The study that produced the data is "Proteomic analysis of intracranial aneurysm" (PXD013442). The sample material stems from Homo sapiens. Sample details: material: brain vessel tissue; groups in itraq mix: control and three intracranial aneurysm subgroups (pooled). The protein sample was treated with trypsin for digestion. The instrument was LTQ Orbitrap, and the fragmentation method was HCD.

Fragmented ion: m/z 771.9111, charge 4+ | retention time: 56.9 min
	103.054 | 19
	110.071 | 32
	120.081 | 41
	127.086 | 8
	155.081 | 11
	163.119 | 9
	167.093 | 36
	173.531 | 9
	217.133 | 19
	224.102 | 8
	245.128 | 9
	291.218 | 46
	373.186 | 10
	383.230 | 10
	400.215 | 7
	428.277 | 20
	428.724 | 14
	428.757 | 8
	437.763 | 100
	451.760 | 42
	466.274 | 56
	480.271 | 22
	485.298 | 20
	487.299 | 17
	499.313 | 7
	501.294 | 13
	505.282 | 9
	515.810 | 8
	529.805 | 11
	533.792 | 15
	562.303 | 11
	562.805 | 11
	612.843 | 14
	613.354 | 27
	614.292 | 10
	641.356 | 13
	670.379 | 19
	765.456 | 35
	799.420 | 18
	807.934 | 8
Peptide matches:
- [iTRAQ4plex]-YK[iTRAQ4plex]GQHVPGSPFQFTVGPLGEGGAH[Carbamidomethyl]K[iTRAQ4plex] (prob. 25%)
- [iTRAQ4plex]-YK[iTRAQ4plex]GQHVPGSPFQFTVGPLGE[Carbamidomethyl]GGAHK[iTRAQ4plex] (prob. 20%)
Localization is not certain.
Marked peaks (first sequence): 291.22 = y1, 485.30 = y2, 613.35 = y4, 670.38 = y5, 799.42 = y6, 400.22 = y6++, 428.72 = y7++, 533.79 = y9++, 562.30 = y10++, 765.46 = b4, 383.23 = b4++, 451.76 = b5++, 501.29 = b6++, 807.93 = b12++, 612.84 = b9-H2O++, 127.09 = internal PG-CO, 155.08 = internal PG, 217.13 = internal PF-CO, 245.13 = internal PF, 373.19 = internal PFQ, 614.29 = internal PGSPFQ, 110.07 = immonium H, 120.08 = immonium F, 562.81 = y10++ isotope